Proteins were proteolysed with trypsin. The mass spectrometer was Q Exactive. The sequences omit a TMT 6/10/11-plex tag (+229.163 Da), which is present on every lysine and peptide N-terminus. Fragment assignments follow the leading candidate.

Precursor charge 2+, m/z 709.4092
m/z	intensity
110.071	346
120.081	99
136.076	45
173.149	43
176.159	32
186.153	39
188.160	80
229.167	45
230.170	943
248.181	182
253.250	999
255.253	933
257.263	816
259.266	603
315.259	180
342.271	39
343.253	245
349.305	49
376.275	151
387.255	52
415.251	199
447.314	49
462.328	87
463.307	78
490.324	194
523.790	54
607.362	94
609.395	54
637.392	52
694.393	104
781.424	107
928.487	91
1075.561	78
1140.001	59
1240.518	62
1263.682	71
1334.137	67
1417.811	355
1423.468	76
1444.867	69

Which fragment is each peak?
376.275: y1 +K; 463.307: y2 +S; 607.362: y4 +GS; 694.393: y5 +S; 781.424: y6 +S; 928.487: y7 +F; 1075.561: y8 +F; 343.253: b1 +L; 490.324: b2 +F; 637.392: b3 +F; 315.259: a1; 462.328: a2; 609.395: a3; 1417.811: precursor; 120.081: imm. F; 230.170: whole tag

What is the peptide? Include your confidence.
1. LFFSSGSSK	0.99

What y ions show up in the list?
y1, y2, y4, y5, y6, y7 and y8.